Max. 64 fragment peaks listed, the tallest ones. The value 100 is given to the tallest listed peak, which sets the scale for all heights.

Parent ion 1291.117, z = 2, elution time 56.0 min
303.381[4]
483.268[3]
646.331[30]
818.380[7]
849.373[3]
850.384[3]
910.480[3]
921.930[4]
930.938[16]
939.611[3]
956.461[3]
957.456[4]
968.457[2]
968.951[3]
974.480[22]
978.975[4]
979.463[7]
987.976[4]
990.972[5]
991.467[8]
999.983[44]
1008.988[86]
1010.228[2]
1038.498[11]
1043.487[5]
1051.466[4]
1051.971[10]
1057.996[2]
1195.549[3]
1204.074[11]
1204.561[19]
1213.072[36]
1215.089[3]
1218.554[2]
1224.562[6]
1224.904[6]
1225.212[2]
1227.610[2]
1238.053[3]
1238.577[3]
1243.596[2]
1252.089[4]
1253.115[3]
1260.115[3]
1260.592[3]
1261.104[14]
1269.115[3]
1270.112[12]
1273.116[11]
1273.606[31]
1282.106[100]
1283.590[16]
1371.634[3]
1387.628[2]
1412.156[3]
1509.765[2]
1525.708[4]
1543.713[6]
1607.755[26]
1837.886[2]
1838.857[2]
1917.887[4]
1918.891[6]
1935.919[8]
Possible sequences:
- GPPPTDPYGRPPPYDRGDYGPPGR (highly likely)
Modified residues: none
Intensity explained: 58%
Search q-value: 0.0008
From protein: Cleavage and polyadenylation specificity factor subunit 6 (CPSF6, Q16630)
Protein positions: 377-400
Protein's organism: Homo sapiens
Order not fixed by the main ion series: G1-D6, P7-R10, P11-D15, G17-D18, G20-G23
Ion assignments:
303.381[4] unknown
483.268[3] y5+
646.331[30] y6+
818.380[7] y8+
849.373[3] unknown
850.384[3] unknown
910.480[3] unknown
921.930[4] unknown
930.938[16] unknown
939.611[3] unknown
956.461[3] y9-H2O+
957.456[4] y9-NH3+
968.457[2] b18++
968.951[3] b18++ isotope
974.480[22] y9+
978.975[4] unknown
979.463[7] unknown
987.976[4] unknown
990.972[5] unknown
991.467[8] unknown
999.983[44] y18-H2O++
1008.988[86] y18++
1010.228[2] unknown
1038.498[11] b10+
1043.487[5] unknown
1051.466[4] unknown
1051.971[10] unknown
1057.996[2] y19-NH3++
1195.549[3] b23-NH3++
1204.074[11] b23++
1204.561[19] unknown
1213.072[36] unknown
1215.089[3] unknown
1218.554[2] unknown
1224.562[6] unknown
1224.904[6] unknown
1225.212[2] unknown
1227.610[2] unknown
1238.053[3] unknown
1238.577[3] unknown
1243.596[2] unknown
1252.089[4] unknown
1253.115[3] unknown
1260.115[3] unknown
1260.592[3] unknown
1261.104[14] unknown
1269.115[3] unknown
1270.112[12] unknown
1273.116[11] unknown
1273.606[31] unknown
1282.106[100] p-H2O++
1283.590[16] unknown
1371.634[3] unknown
1387.628[2] unknown
1412.156[3] unknown
1509.765[2] unknown
1525.708[4] y14-H2O+
1543.713[6] y14+
1607.755[26] b15+
1837.886[2] unknown
1838.857[2] unknown
1917.887[4] b18-H2O+
1918.891[6] b18-NH3+
1935.919[8] b18+

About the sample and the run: Species sampled: Homo sapiens. Experimental condition: material: anti-Flag immunoprecipitate from whole-cell lysate; extract: Flag affinity pull-down, SDS-PAGE gel bands. The protease used was trypsin. Which instrument and fragmentation? Q Exactive HF and HCD.